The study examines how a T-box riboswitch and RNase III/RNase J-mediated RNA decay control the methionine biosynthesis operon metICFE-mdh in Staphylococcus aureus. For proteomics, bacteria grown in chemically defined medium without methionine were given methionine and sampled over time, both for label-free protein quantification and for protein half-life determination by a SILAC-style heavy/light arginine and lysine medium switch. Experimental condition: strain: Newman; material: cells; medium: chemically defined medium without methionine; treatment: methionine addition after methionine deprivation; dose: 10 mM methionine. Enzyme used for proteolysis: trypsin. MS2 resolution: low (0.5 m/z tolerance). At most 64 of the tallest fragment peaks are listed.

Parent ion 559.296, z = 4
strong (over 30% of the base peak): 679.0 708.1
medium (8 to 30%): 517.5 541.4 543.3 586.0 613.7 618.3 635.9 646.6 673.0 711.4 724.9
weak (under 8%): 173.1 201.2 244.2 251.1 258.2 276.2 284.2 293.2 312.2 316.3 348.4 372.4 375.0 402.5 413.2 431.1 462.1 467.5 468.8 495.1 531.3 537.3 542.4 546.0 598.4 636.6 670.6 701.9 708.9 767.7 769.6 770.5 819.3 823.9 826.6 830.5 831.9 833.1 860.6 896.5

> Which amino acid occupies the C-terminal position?
Lysine (K).

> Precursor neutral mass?
2233.155 Da, the result of (m/z minus 1.00728) times 4.

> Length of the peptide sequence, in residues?
Residue count: 19.

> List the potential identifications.
- ISEIEKMEEDGLFEVLPKK: very strong

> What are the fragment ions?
{"708.1": "y18(3+)", "679.0": "y17(3+) or b12-H2O(2+)", "635.9": "y16(3+)", "372.4": "y3", "468.8": "y12(3+)", "860.6": "y7", "201.2": "b2"}

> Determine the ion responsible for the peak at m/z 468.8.
m/z 468.8 is identified as y12(3+), representing the last 12 residues (EEDGLFEVLPKK), charge 3+.

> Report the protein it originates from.
Small ribosomal subunit protein uS2 (rpsB, A6QGF6), residues 114 to 132.

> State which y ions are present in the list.
y3, y7, y12, y16 and y18.

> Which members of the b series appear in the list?
b2.